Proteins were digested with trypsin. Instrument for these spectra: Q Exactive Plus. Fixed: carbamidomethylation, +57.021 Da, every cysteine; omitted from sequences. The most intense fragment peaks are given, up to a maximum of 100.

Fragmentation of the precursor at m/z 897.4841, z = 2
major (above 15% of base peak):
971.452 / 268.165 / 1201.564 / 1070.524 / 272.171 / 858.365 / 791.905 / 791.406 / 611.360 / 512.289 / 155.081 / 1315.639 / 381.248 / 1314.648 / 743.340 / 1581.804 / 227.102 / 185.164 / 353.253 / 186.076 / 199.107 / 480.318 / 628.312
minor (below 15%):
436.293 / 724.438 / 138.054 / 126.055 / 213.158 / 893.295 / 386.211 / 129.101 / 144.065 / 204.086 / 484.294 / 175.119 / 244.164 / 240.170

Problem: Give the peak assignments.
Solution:
- 971.452: y8
- 268.165: internal IPG
- 1201.564: y10
- 1070.524: y9
- 272.171: y2
- 858.365: y7
- 791.905: y14 2+ isotope
- 791.406: y14 2+
- 611.360: internal PGLLMV
- 512.289: internal PGLLM
- 155.081: internal PG
- 381.248: internal IPGL
- 1314.648: y11
- 743.340: y6
- 1581.804: y14
- 185.164: a2
- 480.318: b5
- 628.312: y5
- 724.438: b7
- 213.158: b2
- 386.211: y3
- 175.119: y1

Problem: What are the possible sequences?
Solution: VIPGLLMVLDDNQNPR (very strong)

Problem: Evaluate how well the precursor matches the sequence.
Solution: The calculated m/z is 897.4826, so the error is +1.7 ppm.